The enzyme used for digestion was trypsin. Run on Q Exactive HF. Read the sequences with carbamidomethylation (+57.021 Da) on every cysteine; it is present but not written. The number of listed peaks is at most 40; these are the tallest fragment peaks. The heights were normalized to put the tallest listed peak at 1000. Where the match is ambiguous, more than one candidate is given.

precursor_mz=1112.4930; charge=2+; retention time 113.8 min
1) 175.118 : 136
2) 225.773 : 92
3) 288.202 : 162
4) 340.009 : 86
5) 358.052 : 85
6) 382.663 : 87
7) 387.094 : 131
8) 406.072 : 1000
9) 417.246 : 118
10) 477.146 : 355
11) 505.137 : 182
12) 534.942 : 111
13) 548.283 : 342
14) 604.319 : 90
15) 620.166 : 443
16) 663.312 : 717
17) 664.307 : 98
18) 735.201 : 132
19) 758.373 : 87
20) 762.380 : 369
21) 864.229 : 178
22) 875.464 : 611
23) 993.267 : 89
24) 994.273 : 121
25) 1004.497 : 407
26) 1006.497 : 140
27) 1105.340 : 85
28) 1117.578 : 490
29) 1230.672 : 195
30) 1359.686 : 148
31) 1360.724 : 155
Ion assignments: 175.12 = y1, 288.20 = y2, 417.25 = y3, 548.28 = y4, 663.31 = y5, 762.38 = y6, 875.46 = y7, 1004.50 = y8, 1117.58 = y9, 1230.67 = y10
Putative peptide: CDMVDDEELLELVDMEIR
Reliability: confident, 99%
Alternatives: none
Mods: only the fixed ones
Elemental formula: C91H150N22O36S3
Calculated mass: 2222.9745 Da
Intensity explained: 48%
Cleavages seen: 10 of 17
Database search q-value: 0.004
Measured neutral mass: 2222.971 Da